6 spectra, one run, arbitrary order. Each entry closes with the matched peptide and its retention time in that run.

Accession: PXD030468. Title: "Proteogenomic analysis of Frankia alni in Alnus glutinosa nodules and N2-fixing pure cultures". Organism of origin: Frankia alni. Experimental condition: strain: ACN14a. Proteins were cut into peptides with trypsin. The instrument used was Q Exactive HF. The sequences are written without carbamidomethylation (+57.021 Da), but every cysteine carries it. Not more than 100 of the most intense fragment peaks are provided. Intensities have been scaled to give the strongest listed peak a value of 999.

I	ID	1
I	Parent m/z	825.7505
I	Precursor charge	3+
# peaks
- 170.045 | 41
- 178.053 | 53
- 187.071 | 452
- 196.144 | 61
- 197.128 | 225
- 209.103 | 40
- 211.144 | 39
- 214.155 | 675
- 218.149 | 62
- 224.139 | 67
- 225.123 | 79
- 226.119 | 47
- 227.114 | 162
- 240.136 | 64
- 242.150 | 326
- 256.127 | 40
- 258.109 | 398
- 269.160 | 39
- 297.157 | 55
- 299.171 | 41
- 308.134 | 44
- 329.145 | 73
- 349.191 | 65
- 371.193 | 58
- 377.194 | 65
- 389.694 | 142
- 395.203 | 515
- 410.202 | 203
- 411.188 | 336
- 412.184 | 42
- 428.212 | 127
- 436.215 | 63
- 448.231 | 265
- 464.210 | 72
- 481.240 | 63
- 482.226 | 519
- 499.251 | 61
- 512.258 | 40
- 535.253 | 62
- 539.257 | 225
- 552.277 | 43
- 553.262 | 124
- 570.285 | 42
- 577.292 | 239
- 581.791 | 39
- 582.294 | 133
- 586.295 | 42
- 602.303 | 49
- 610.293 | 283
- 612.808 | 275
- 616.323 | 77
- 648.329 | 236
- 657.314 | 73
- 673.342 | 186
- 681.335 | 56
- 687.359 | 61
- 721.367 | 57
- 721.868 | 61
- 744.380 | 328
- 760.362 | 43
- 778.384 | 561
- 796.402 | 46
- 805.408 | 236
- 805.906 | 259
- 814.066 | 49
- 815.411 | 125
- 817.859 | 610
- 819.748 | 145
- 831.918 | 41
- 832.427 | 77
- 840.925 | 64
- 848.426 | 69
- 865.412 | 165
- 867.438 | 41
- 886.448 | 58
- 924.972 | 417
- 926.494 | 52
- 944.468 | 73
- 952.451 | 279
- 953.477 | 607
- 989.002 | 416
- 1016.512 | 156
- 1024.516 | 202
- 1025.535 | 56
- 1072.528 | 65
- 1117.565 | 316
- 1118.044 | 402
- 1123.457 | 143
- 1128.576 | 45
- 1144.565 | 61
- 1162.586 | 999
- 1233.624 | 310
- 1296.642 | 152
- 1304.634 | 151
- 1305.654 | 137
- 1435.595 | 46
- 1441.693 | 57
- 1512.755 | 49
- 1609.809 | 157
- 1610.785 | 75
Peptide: QLGEAAGPAAPAHAAPISSPAAGSPAAH (secure, 99%)
Peaks accounted for: y2 227.11 | y4 395.20 | y6 539.26 | y7 610.29 | y8 681.34 | y9 778.38 | y9++ 389.69 | y10 865.41 | y11 952.45 | y13 1162.59 | y13++ 581.79 | y14 1233.62 | y16++ 721.37 | y17 1512.76 | y18 1609.81 | y18++ 805.41 | y19++ 840.93 | y21++ 924.97 | y22++ 953.48 | y23++ 989.00 | y24++ 1024.52 | b2 242.15 | b3 299.17 | b4 428.21 | b5 499.25 | b6 570.29 | b13++ 586.30 | y2-H2O 209.10 | y4-H2O 377.19 | y13-H2O 1144.57 | y18-H2O++ 796.40 | y19-H2O++ 831.92 | y20-H2O++ 867.44 | y22-H2O++ 944.47 | b2-H2O 224.14 | b2-NH3 225.12 | b4-H2O 410.20 | b4-NH3 411.19 | b5-H2O 481.24 | b5-NH3 482.23 | b6-H2O 552.28 | b6-NH3 553.26 | b10-H2O 848.43 | b12-H2O 1016.51 | b13-H2O++ 577.29 | b14-H2O++ 612.81 | b15-NH3 1296.64 | b15-H2O++ 648.33 | a2 214.16 | prec-H2O+++ 819.75 | GE internal 187.07 | PI internal 211.14 | AGP internal 226.12 | PAA internal 240.14 | SPA internal 256.13 | GEA internal 258.11 | AAGP internal 297.16 | GEAA internal 329.15 | LGEA internal 371.19 | PAHAA internal 448.23 | y16++ iso1 721.87 | y18++ iso1 805.91 | y19-H2O++ iso1 832.43
Retention time: 32.1 min

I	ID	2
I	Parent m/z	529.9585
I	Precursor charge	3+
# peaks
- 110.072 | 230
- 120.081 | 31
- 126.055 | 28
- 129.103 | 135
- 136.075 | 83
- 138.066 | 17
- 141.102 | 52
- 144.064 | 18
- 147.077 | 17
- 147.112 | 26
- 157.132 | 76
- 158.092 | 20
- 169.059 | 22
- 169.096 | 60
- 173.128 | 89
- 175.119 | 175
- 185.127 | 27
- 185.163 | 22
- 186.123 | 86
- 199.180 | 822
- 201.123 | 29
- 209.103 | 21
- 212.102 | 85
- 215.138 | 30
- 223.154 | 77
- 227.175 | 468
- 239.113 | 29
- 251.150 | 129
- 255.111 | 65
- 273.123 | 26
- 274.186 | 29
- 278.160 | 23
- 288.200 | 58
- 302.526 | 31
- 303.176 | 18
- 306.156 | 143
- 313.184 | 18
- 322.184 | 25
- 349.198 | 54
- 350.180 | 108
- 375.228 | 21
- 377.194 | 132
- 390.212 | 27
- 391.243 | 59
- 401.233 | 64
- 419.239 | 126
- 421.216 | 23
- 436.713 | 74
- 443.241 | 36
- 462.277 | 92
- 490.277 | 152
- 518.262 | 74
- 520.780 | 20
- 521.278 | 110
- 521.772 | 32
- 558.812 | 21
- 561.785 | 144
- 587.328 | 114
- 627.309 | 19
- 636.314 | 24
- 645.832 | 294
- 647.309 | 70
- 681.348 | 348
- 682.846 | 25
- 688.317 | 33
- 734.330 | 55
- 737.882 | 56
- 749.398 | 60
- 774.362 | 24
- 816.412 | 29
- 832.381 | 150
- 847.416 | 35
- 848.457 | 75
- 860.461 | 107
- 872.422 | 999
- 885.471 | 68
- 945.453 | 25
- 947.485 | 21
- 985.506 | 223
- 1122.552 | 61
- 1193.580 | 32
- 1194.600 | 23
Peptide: LLAPAHLPQEQSQR (secure, 99%)
Peaks accounted for: y1 175.12 | y2 303.18 | y3 390.21 | y4 518.26 | y5 647.31 | y7 872.42 | y7++ 436.71 | y8 985.51 | y9 1122.55 | y9++ 561.79 | y11++ 645.83 | y12++ 681.35 | y13++ 737.88 | b2 227.18 | y1-NH3 158.09 | b9-H2O++ 462.28 | a2 199.18 | AP-CO internal 141.10 | LA-CO internal 157.13 | AP internal 169.10 | LA internal 185.13 | AH internal 209.10 | HL-CO internal 223.15 | HL internal 251.15 | PAH internal 306.16 | AHL internal 322.18 | APAH internal 377.19 | PAHL internal 419.24 | imm. H 110.07
Retention time: 28.9 min

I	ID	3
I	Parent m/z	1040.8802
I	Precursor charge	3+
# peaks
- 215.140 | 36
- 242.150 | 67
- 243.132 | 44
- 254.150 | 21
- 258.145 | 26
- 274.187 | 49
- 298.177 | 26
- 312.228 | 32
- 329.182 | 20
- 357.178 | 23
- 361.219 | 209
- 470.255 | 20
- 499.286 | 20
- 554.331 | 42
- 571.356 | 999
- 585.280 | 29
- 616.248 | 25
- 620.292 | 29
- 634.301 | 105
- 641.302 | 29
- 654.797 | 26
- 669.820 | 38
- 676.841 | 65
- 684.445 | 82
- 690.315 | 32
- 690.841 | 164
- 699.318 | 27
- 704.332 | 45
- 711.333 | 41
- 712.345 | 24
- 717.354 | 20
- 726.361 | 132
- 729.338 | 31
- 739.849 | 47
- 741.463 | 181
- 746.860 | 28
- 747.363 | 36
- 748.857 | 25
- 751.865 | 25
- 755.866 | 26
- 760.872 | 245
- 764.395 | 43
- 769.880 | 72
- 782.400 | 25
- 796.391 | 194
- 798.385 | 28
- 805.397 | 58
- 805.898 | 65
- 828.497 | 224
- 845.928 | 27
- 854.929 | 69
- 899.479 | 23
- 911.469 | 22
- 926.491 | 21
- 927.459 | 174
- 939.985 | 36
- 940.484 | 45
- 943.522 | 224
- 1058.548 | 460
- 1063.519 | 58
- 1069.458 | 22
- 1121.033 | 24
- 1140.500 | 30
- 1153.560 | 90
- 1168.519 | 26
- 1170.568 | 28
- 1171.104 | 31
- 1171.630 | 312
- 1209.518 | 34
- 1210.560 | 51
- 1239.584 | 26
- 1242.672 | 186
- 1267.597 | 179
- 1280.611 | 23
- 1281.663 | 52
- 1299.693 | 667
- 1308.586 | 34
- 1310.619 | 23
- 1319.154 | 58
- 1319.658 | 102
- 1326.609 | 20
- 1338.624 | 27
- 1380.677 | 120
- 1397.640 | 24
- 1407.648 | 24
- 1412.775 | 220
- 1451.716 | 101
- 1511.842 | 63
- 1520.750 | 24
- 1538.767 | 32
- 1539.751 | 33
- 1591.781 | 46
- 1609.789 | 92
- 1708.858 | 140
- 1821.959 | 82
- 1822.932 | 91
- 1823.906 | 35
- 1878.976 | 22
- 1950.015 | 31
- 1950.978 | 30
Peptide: IVVAEDHYPEGGLASAVLGALDDSGLPLSVR (secure, 99%)
Peaks accounted for: y2 274.19 | y3 361.22 | y5 571.36 | y6 684.45 | y7 741.46 | y8 828.50 | y9 943.52 | y10 1058.55 | y11 1171.63 | y12 1242.67 | y13 1299.69 | y14 1412.78 | y15 1511.84 | b3 312.23 | b7 764.40 | b8 927.46 | b10 1153.56 | b12 1267.60 | b12++ 634.30 | b13 1380.68 | b13++ 690.84 | b14 1451.72 | b14++ 726.36 | b15++ 769.88 | b16 1609.79 | b16++ 805.40 | b17 1708.86 | b17++ 854.93 | b18++ 911.47 | b19 1878.98 | b19++ 939.99 | b20 1950.02 | y5-NH3 554.33 | y9-NH3 926.49 | b14-H2O++ 717.35 | b15-H2O 1520.75 | b15-H2O++ 760.87 | b16-H2O 1591.78 | b16-H2O++ 796.39 | b17-H2O++ 845.93 | GLA internal 242.15 | SAV internal 258.15 | PLS internal 298.18 | GLAS internal 329.18 | EGGL internal 357.18 | b16++ iso1 805.90 | b19++ iso1 940.48
Retention time: 62.6 min

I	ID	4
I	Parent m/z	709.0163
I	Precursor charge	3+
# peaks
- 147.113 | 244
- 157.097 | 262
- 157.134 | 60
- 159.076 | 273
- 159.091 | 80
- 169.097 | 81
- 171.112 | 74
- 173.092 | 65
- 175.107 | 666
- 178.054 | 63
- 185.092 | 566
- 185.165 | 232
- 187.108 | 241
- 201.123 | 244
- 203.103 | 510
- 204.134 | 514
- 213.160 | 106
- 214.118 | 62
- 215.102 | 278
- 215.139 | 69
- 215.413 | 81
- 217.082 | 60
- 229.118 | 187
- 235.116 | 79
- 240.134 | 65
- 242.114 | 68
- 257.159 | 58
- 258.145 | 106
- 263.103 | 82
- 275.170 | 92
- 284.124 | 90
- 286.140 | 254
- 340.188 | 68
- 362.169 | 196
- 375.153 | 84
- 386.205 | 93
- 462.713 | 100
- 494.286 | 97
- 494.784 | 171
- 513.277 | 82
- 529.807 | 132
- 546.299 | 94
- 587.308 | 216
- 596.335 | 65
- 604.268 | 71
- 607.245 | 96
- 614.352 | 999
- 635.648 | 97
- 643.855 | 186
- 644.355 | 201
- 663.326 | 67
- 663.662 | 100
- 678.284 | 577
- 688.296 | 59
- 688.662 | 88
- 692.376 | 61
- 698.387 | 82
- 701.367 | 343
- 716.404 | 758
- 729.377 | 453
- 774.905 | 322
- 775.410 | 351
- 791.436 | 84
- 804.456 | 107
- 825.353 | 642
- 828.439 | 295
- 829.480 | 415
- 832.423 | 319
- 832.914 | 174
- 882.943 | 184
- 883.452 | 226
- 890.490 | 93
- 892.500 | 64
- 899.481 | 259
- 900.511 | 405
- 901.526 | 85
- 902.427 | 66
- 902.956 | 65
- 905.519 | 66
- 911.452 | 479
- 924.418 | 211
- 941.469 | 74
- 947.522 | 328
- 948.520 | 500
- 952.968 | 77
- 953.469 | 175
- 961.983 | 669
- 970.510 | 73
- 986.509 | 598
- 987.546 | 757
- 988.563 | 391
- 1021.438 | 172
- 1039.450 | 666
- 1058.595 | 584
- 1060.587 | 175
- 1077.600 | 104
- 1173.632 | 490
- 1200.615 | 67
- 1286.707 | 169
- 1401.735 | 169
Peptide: TTTGTDFDLDASAIGLRADGK (secure, 99%)
Peaks accounted for: y1 147.11 | y2 204.13 | y5 546.30 | y7 716.40 | y8 829.48 | y10 987.55 | y10++ 494.29 | y11 1058.60 | y11++ 529.81 | y12 1173.63 | y12++ 587.31 | y13 1286.71 | y13++ 643.86 | y14 1401.74 | y14++ 701.37 | y15++ 774.91 | y16++ 832.42 | y17++ 882.94 | y18++ 911.45 | y19++ 961.98 | b2 203.10 | y2-NH3 187.11 | y7-H2O 698.39 | y14-H2O++ 692.38 | y19-H2O++ 952.97 | y19-NH3++ 953.47 | b2-H2O 185.09 | b3-H2O 286.14 | a2 175.11 | TG internal 159.08 | IG internal 171.11 | DL-CO internal 201.12 | TD internal 217.08 | DL internal 229.12 | DF internal 263.10 | TGTD internal 375.15 | y13++ iso1 644.36 | y15++ iso1 775.41 | y17++ iso1 883.45
Retention time: 50.9 min

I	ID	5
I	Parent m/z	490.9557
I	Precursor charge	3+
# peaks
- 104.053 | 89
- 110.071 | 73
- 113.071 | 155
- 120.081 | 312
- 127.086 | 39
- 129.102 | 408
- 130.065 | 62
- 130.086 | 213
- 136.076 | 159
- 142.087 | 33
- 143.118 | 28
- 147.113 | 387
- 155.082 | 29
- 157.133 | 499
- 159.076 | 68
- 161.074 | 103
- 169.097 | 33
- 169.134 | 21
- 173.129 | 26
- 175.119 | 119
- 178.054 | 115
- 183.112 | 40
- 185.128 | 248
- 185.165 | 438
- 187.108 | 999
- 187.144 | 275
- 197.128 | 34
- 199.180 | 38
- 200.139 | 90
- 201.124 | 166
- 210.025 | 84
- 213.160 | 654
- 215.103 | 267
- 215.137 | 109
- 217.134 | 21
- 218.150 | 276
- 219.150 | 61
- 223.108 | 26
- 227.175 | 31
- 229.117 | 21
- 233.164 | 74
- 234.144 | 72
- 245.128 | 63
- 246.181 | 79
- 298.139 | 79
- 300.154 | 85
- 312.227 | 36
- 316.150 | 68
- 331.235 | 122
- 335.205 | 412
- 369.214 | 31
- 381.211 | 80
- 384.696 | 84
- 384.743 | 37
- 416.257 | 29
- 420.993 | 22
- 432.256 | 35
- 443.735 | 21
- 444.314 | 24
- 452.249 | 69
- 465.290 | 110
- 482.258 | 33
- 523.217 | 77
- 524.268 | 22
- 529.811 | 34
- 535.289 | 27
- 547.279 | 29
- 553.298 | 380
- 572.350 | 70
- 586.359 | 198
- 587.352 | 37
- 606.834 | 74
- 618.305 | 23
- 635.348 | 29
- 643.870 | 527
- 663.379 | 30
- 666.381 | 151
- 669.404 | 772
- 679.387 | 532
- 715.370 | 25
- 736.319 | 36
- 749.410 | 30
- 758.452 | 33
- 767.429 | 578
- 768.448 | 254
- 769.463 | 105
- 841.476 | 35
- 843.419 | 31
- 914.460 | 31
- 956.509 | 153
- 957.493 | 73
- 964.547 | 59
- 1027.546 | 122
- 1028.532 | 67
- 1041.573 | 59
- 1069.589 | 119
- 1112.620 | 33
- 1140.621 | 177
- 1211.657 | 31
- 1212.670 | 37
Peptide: LADLESREILLAK (secure, 99%)
Peaks accounted for: y1 147.11 | y2 218.15 | y3 331.24 | y4 444.31 | y8++ 465.29 | y9++ 529.81 | y10++ 586.36 | y11++ 643.87 | y12++ 679.39 | b2 185.13 | b3 300.15 | b8 914.46 | b9 1027.55 | b10 1140.62 | y1-H2O 129.10 | y1-NH3 130.09 | y2-H2O 200.14 | y2-NH3 201.12 | y9-NH3 1041.57 | y11-NH3++ 635.35 | b5-H2O 524.27 | b7-NH3++ 384.70 | a2 157.13
Probably mixed in: FLLRVEPADVSAR [z=3] - y1 175.12 | y4 432.26 | y5 547.28 | y7 715.37 | b6 758.45 | y11 1212.67
Retention time: 42.7 min

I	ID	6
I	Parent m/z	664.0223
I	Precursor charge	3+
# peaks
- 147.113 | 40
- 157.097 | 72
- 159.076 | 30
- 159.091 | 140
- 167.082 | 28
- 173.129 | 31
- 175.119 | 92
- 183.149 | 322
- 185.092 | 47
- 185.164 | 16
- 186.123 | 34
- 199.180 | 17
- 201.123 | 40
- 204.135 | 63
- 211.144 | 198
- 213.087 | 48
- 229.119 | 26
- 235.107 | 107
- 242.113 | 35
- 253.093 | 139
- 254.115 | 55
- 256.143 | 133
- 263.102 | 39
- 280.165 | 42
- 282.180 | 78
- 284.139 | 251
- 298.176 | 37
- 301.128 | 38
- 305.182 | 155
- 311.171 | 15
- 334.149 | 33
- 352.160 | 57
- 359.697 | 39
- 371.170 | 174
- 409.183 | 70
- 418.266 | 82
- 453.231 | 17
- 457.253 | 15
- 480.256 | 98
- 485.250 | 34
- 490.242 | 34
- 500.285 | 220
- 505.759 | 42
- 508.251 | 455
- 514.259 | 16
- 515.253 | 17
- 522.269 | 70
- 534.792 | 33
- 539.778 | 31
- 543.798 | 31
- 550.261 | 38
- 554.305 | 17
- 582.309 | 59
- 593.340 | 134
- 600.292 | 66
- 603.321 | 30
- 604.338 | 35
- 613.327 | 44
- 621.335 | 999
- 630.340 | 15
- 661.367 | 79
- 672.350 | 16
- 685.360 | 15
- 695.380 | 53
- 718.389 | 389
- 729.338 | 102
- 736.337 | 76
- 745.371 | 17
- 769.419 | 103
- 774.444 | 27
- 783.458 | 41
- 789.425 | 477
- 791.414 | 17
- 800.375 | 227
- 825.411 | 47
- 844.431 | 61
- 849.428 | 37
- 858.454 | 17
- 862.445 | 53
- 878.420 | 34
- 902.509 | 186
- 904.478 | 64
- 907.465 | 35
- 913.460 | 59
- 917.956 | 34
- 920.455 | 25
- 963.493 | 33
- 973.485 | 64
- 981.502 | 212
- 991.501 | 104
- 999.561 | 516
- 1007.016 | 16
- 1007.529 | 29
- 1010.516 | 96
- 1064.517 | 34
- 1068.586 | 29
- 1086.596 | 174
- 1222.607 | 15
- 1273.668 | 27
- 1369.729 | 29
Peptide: HDVGVIPWSPLAGGWLTGK (secure, 99%)
Peaks accounted for: y1 147.11 | y2 204.14 | y3 305.18 | y4 418.27 | y6 661.37 | y8 789.43 | y9 902.51 | y10 999.56 | y10++ 500.29 | y11 1086.60 | y11++ 543.80 | y13 1369.73 | y13++ 685.36 | b2 253.09 | b3 352.16 | b4 409.18 | b5 508.25 | b6 621.34 | b6++ 311.17 | b7 718.39 | b7++ 359.70 | b9 991.50 | y2-H2O 186.12 | y4-NH3++ 201.12 | y11-H2O 1068.59 | y11-H2O++ 534.79 | b3-H2O 334.15 | b5-H2O 490.24 | b6-H2O 603.32 | b9-H2O 973.49 | a5 480.26 | a6 593.34 | VG internal 157.10 | TG internal 159.08 | SP-H2O internal 167.08 | IP-CO internal 183.15 | SP internal 185.09 | IP internal 211.14 | PW-CO internal 256.14 | SPL-H2O internal 280.17 | PLA internal 282.18 | PW internal 284.14 | SPL internal 298.18 | GGW internal 301.13 | PWS internal 371.17 | imm. W 159.09
Retention time: 60.0 min